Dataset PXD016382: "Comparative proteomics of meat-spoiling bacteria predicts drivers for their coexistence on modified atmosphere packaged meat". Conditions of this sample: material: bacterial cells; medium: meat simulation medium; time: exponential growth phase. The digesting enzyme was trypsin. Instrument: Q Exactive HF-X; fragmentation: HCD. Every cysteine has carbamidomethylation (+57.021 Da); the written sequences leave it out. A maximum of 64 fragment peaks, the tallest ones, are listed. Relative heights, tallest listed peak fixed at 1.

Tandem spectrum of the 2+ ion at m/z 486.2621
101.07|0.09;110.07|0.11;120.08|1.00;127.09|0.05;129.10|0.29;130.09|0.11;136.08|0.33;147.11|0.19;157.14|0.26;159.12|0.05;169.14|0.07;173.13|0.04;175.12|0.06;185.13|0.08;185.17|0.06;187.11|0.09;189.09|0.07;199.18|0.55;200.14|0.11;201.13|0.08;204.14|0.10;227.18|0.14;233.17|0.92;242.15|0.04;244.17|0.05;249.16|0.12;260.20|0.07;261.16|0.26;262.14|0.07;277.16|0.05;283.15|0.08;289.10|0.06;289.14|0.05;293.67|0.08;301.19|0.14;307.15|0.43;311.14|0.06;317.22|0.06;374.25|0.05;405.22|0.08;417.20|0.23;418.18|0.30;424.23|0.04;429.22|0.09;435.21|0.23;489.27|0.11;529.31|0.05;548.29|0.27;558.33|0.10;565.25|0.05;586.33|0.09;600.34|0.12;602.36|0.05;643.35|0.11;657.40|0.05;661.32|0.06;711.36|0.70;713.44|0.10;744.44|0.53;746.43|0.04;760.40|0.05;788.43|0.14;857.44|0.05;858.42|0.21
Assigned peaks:
- 147.11: y1
- 307.15: y2
- 435.21: y3
- 548.29: y4
- 711.36: y5
- 858.42: y6
- 261.16: b2
- 424.23: b3
- 129.10: y1-H2O
- 130.09: y1-NH3
- 289.14: y2-H2O
- 417.20: y3-H2O
- 418.18: y3-NH3
- 233.17: a2
- 242.15: internal IQ
- 249.16: internal YI-CO
- 277.16: internal YI
- 283.15: internal FY-CO
- 289.10: internal QC
- 311.14: internal FY
- 405.22: internal YIQ
- 565.25: internal YIQC
- 101.07: Q immonium
- 120.08: F immonium
- 136.08: Y immonium
Ranked matches: {"LFYIQCK": "99%"}
Modifications: only the fixed ones | Chemical formula: C46H70N10O11S | Calculated monoisotopic mass: 970.4946 Da | Precursor mass error: +15.4 ppm | Share of listed intensity explained: 60% | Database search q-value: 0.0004 | Precursor neutral mass: 970.510 Da